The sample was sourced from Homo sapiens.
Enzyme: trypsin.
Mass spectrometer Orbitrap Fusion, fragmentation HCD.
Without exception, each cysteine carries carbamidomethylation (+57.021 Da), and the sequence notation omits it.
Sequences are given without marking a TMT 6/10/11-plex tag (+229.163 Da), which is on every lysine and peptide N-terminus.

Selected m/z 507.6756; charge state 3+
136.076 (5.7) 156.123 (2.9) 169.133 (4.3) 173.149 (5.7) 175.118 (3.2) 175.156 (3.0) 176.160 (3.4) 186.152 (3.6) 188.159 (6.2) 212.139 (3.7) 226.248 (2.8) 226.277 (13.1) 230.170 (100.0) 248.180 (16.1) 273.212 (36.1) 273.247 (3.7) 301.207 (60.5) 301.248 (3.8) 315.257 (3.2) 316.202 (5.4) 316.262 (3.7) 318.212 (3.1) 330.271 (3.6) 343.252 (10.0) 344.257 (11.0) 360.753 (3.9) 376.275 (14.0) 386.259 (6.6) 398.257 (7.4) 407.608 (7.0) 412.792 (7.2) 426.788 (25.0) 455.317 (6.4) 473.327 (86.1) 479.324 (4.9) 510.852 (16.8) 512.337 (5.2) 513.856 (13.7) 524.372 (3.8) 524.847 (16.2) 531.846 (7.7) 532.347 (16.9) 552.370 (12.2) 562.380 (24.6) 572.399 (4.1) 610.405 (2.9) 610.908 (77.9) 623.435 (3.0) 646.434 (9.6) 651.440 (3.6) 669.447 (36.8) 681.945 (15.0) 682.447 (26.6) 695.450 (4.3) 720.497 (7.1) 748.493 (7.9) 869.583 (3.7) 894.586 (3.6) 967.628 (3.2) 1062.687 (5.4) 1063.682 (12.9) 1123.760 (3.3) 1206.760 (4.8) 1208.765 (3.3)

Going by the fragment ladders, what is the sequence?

Precursor m/z = 507.6756, charge = 3+, neutral mass = 1520.005 Da.

From the C-terminus, the y series, with water plus one proton (19.018) as its origin:
y1 376.275: +357.257 = K(+229.16)
y2 473.327: +97.052 = P
y3 572.399: +99.072 = V
y4 669.447: +97.048 = P
y6 1123.760: +454.313 = a mass that would fit K(+229.16) + P
Gap between the last y ion and the whole peptide (MH+): 397.25 = a mass that would fit A + P, after taking off the terminal +229.16

For the b series, read from the N-terminus and start from a proton (1.007):
b1 301.207: +300.200 = A with the terminal +229.16
b2 398.257: +97.050 = P

Result: AP<454.313>PVPK, incomplete where a mass is shown.

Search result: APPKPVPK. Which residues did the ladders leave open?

The gap of 454.313 is PK(tmt), calculated 454.311.
Its calculated mass is 1520.006 Da, and the precursor gives 1520.005.

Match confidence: very high, 99%
Ion assignments: 230.170 -> tag ion; 273.212 -> a(1)+; 301.207 -> b(1)+; 376.275 -> y(1)+; 398.257 -> b(2)+; 407.608 -> y(7)+++; 426.788 -> b(4)++; 455.317 -> y(2)-H2O+; 473.327 -> y(2)+; 513.856 -> y(5)++; 524.847 -> b(6)++; 552.370 -> internal-PPK; 562.380 -> y(6)++; 572.399 -> y(3)+; 610.908 -> y(7)++; 651.440 -> y(4)-H2O+; 669.447 -> y(4)+; 748.493 -> internal-PPKPV; 1123.760 -> y(6)+